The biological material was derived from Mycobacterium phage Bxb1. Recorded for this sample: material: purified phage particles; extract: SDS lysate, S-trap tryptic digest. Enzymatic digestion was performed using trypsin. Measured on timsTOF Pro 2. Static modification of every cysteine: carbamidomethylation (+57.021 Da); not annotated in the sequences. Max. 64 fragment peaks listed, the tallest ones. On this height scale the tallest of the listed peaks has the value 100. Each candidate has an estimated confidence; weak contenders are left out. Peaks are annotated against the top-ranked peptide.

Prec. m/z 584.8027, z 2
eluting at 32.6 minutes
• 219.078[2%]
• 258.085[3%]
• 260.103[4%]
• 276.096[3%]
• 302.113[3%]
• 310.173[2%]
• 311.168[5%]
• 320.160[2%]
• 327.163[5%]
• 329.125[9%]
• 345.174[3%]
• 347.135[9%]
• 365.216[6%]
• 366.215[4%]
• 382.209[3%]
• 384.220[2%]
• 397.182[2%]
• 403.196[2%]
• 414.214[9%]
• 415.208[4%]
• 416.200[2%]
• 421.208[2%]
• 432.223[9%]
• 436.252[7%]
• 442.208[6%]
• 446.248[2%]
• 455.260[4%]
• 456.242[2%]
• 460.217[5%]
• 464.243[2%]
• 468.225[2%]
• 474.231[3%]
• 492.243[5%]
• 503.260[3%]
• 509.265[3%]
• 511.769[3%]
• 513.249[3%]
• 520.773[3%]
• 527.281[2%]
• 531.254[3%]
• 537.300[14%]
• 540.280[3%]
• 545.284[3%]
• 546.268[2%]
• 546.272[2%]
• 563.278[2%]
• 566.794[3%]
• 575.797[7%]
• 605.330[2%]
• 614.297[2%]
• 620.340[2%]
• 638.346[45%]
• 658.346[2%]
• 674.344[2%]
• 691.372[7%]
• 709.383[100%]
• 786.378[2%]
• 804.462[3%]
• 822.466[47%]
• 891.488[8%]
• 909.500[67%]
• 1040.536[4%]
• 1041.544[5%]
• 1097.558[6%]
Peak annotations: 219.078 is int. MS, 260.103 is b(3), 311.168 is y(6)-NH3^2, 320.160 is int. TAF, 329.125 is b(4)-H2O, 345.174 is int. ATTA, 347.135 is b(4), 365.216 is y(3), 403.196 is int. MSLA, 421.208 is int. TTAF, 432.223 is a(5), 436.252 is y(4), 442.208 is b(5)-H2O, 446.248 is y(9)-H2O^2, 460.217 is b(5), 503.260 is a(6), 511.769 is y(10)-H2O^2, 513.249 is b(6)-H2O, 520.773 is y(10)^2, 531.254 is b(6), 537.300 is y(5), 540.280 is y(11)-H2O^2, 575.797 is precursor-H2O^2, 614.297 is b(7)-H2O, 620.340 is y(6)-H2O, 638.346 is y(6), 691.372 is y(7)-H2O, 709.383 is y(7), 786.378 is b(9)-H2O, 804.462 is y(8)-H2O, 822.466 is y(8), 891.488 is y(9)-H2O, 909.500 is y(9), 1040.536 is y(10), 1041.544 is y(10)+i, 1097.558 is y(11)
Putative IDs:
1) AGMSLATTAFAK (99%)
Mods: none | Elemental formula: C51H85N13O16S | Monoisotopic mass: 1167.5958 Da | Error: -4.2 ppm | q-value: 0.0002 | Species: Mycobacterium phage | Order taken from the database: F10-K12